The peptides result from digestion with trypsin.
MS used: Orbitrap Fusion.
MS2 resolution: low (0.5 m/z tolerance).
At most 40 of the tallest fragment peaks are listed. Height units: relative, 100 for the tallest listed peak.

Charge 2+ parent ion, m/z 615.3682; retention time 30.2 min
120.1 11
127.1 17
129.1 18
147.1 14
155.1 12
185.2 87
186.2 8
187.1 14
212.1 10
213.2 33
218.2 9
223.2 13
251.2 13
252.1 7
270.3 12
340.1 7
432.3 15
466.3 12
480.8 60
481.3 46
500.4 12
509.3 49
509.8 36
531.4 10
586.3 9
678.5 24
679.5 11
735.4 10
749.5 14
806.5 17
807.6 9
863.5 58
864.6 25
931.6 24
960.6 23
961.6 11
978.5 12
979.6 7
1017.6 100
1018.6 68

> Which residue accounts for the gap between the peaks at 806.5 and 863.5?
Subtraction gives 57.0, which matches the residue mass of glycine (G) (57.0).

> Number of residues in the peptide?
13 amino acid residues.

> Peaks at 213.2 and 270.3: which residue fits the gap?
The match is glycine (G): gap 57.1, residue mass 57.0.

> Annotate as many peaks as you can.
- 120.1: imm F
- 129.1: y1-H2O
- 147.1: y1
- 185.2: a2
- 213.2: b2
- 218.2: y2
- 270.3: b3
- 340.1: y6^2+
- 432.3: y4
- 480.8: y10^2+
- 481.3: b6
- 500.4: y11-H2O^2+
- 509.3: y11^2+
- 531.4: y5
- 678.5: y6
- 679.5: y6 isotope
- 749.5: y7
- 806.5: y8
- 807.6: y8 isotope
- 863.5: y9
- 864.6: y9 isotope
- 960.6: y10
- 961.6: y10 isotope
- 1017.6: y11
- 1018.6: y11 isotope

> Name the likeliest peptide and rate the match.
1. IVGPGGAFVTLAK (99%)